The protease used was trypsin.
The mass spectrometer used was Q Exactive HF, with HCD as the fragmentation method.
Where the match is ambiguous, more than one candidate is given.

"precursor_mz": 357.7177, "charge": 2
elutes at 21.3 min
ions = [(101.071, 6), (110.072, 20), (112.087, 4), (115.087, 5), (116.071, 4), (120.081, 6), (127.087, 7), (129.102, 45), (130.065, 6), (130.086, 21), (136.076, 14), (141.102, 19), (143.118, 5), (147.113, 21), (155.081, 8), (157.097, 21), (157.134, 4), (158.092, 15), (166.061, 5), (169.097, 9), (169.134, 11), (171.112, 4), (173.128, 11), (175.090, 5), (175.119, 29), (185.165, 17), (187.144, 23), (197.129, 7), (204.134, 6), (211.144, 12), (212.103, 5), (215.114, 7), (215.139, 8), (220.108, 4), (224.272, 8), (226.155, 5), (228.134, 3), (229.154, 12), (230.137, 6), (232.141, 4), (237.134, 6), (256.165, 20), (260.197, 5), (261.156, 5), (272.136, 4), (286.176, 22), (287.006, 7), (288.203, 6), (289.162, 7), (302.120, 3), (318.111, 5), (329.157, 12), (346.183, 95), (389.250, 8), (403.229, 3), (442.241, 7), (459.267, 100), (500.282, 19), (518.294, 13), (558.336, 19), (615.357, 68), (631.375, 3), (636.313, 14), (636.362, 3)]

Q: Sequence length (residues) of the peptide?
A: 8 residues in total.

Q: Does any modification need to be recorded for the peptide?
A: None.

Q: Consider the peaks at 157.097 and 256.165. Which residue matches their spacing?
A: The residue matching the gap of 99.068 is valine (V), residue mass 99.068.

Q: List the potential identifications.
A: VGVLGGGR - 0.99

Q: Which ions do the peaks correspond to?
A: 112.087 (immonium R-NH3), 129.102 (a2), 143.118 (int(LG-CO)), 157.097 (b2), 158.092 (y1-NH3), 171.112 (int(LG)), 175.119 (y1), 215.114 (y2-NH3), 228.134 (int(LGG)), 230.137 (y5++), 232.141 (y2), 256.165 (b3), 272.136 (y3-NH3), 289.162 (y3), 329.157 (y4-NH3), 346.183 (y4), 442.241 (y5-NH3), 459.267 (y5), 558.336 (y6), 615.357 (y7)